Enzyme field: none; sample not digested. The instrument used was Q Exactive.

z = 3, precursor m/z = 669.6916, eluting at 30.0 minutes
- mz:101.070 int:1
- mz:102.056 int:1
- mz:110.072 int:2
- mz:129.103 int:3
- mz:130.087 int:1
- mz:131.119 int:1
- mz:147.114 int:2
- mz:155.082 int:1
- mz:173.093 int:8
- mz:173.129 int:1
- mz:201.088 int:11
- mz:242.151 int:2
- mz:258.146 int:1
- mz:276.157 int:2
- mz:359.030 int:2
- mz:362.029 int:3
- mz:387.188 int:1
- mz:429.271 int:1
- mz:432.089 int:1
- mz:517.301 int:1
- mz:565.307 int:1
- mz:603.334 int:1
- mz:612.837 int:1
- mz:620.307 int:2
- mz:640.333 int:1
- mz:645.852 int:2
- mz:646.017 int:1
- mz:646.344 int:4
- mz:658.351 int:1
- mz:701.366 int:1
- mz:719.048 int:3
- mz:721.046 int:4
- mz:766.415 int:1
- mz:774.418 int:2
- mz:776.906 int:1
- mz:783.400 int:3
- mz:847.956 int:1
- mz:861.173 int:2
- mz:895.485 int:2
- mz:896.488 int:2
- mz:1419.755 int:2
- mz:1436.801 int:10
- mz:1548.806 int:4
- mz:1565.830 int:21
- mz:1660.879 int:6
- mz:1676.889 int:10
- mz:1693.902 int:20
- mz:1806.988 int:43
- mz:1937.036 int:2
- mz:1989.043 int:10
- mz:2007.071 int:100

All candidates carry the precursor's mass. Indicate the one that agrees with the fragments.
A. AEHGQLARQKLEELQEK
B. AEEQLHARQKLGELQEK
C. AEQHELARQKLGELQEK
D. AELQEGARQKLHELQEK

The answer is AELQEGARQKLHELQEK, option D.

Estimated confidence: secure
What each peak is: 147.11 y1 | 276.16 y2 | 517.30 y4 | 646.34 y5 | 783.40 y6 | 896.49 y7 | 1436.80 y12 | 1565.83 y13 | 1693.90 y14 | 565.31 y14³⁺ | 1806.99 y15 | 646.02 y16³⁺ | 201.09 b2 | 612.84 b11²⁺ | 129.10 y1-H2O | 130.09 y1-NH3 | 258.15 y2-H2O | 387.19 y3-NH3 | 1548.81 y13-NH3 | 774.42 y13-H2O²⁺ | 1676.89 y14-NH3 | 895.49 y15-NH3²⁺ | 173.09 a2 | 2007.07 parent | 242.15 internal-LQ | 101.07 immonium Q | 102.06 immonium E | 110.07 immonium H